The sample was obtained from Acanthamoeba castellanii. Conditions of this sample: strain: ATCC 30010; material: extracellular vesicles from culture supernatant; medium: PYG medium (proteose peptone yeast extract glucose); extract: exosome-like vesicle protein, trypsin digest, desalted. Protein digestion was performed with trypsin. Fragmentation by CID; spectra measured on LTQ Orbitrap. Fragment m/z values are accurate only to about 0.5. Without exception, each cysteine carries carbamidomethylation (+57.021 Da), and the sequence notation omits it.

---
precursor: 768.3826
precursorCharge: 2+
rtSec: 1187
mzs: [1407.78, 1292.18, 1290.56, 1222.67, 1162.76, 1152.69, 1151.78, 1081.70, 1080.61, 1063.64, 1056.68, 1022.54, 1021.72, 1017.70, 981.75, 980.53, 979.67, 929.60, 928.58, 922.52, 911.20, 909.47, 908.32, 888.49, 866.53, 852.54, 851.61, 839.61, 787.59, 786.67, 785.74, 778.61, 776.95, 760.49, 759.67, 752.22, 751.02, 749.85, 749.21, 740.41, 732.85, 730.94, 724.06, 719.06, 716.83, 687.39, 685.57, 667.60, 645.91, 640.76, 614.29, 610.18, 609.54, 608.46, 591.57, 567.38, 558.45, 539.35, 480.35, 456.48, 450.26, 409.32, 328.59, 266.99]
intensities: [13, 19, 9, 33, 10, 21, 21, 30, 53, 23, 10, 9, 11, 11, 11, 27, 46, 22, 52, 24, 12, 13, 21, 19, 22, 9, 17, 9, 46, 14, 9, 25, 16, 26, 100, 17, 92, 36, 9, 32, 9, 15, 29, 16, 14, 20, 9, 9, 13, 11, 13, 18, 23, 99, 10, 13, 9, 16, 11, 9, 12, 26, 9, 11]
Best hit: KGQAATGAQDQAYAR (prob. 99%)
Modifications: none
Error: +1.2 ppm
Matched intensity: 47%
Bond coverage: 10 of 14
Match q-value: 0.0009
Protein's organism: Acanthamoeba castellanii
Measured neutral mass: 1534.751 Da
Explained peaks: prec-H2O++ at 759.67, y5+ at 608.46, y10+ at 1080.61, b10+ at 928.58, y9+ at 979.67, y12+ at 1222.67, y10+ isotope at 1081.70, y9+ isotope at 980.53, y3+ at 409.32, y8+ at 922.52, y5+ isotope at 609.54, b10+ isotope at 929.60, y11+ at 1151.78, y7+ at 851.61, b6-H2O+ at 539.35, b7+ at 614.29, y14+ at 1407.78, y4+ at 480.35, b11+ at 1056.68, b5+ at 456.48, y7+ isotope at 852.54, b8+ at 685.57